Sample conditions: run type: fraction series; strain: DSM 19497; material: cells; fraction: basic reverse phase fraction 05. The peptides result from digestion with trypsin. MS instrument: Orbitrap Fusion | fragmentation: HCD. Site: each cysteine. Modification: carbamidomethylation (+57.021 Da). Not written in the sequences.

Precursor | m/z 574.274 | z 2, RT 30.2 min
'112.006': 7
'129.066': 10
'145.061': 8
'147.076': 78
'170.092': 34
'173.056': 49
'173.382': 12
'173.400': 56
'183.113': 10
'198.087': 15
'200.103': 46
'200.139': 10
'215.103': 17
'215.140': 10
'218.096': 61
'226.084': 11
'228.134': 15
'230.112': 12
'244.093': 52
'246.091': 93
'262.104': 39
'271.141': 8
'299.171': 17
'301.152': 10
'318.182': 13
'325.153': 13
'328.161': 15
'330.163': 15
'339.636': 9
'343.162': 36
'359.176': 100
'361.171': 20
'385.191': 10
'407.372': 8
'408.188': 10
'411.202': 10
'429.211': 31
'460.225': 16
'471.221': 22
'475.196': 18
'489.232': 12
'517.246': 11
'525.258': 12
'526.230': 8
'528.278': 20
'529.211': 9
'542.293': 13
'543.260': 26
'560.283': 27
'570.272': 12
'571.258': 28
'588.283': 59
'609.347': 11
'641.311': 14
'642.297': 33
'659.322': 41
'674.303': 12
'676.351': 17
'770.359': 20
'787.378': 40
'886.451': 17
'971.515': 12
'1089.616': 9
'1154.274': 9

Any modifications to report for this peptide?
The answer is no.

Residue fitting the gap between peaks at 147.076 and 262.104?
Subtraction gives 115.028, which matches the residue mass of aspartate (D) (115.027).

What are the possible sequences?
NMITGAAQVDGA, probability 99%

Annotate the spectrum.
y2-H2O 129.066, internal-DG-CO 145.061, y2 147.076, internal-DG 173.056, internal-AQ 200.103, internal-QV-CO 200.139, internal-VD 215.103, internal-IT 215.140, a2 218.096, internal-QV 228.134, internal-TGA 230.112, y3-H2O 244.093, b2 246.091, y3 262.104, internal-AAQ 271.141, internal-AQV 299.171, internal-TGAA 301.152, internal-GAAQ 328.161, y4-H2O 343.162, b3 359.176, y4 361.171, b4 460.225, y5-H2O 471.221, y5 489.232, b5 517.246, b6-H2O 570.272, b6-NH3 571.258, b6 588.283, b7-H2O 641.311, b7-NH3 642.297, b7 659.322, b8-NH3 770.359, b8 787.378, b9 886.451